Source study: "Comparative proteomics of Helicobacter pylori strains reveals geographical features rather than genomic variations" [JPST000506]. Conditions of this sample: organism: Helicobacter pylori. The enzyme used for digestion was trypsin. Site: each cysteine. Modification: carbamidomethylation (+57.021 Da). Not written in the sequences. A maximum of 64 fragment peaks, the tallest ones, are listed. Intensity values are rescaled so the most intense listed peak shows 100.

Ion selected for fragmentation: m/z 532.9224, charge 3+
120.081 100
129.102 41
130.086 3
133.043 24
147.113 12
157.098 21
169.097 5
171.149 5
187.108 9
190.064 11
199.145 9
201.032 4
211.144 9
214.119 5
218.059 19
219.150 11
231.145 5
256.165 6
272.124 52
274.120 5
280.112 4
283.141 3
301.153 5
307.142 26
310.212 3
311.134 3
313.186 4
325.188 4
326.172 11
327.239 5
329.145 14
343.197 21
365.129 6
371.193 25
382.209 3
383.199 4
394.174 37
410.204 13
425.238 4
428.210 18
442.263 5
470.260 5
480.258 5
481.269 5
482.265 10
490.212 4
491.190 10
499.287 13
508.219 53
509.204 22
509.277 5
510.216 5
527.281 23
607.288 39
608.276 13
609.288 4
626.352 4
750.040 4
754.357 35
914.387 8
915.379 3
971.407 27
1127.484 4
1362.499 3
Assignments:
147.113	y1+
307.142	y2+
394.174	y3+
508.219	y4+
607.288	y5+
754.357	y6+
914.387	y7+
971.407	y8+
1127.484	y10+
157.098	b2+
272.124	b3+
371.193	b4+
470.260	b5+
527.281	b6+
626.352	b7+
130.086	y1-NH3+
490.212	y4-H2O+
491.190	y4-NH3+
509.277	b6-H2O+
129.102	a2+
343.197	a4+
442.263	a5+
499.287	a6+
171.149	int. VV-CO
190.064	int. GC-CO
199.145	int. VV
214.119	int. VN
218.059	int. GC
256.165	int. VVG
283.141	int. VNS-H2O
301.153	int. VNS
313.186	int. VGVG
365.129	int. GCF
120.081	imm. F
133.043	imm. C(cam)
Shortlist:
  VGDVVGVGCFVNSCK (99%)
Mods: only the fixed ones; Calculated monoisotopic mass: 1595.7436 Da; Explained intensity: 77%; Bonds covered: 13 of 14; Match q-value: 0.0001; Precursor neutral mass: 1595.745 Da